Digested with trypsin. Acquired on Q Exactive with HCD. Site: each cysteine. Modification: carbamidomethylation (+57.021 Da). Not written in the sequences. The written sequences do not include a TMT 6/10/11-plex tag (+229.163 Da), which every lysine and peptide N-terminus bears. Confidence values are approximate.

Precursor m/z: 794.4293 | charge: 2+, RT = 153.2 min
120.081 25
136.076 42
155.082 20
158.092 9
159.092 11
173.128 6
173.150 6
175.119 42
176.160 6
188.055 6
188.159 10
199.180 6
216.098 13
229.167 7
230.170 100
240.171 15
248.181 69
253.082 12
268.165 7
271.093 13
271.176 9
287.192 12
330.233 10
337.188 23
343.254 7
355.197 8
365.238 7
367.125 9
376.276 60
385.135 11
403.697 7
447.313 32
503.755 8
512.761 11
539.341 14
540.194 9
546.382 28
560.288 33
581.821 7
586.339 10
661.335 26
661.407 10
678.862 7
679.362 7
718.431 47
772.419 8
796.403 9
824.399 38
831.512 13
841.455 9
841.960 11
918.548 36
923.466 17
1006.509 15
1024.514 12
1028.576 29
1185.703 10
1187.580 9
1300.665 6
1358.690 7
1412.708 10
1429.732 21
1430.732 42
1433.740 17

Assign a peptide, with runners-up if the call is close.
- GASDTYVTYLIR: 99%

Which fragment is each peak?
175.119: y1
1028.576: y8
287.192: b1
560.288: b4
661.335: b5
824.399: b6
923.466: b7
1024.514: b8
1187.580: b9
1300.665: b10
158.092: y1-NH3
271.176: y2-NH3
1006.509: b8-H2O
330.233: a2
796.403: a6
136.076: immonium Y
230.170: tag ion

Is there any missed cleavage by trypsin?
Zero missed sites.

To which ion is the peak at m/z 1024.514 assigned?
That peak, m/z 1024.514, is b8: the first 8 residues (GASDTYVT), charge 1+.

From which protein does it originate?
Receptor-type tyrosine-protein phosphatase eta (PTPRJ, Q12913), residues 877 to 888.

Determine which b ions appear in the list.
b1, b4, b5, b6, b7, b8, b9 and b10.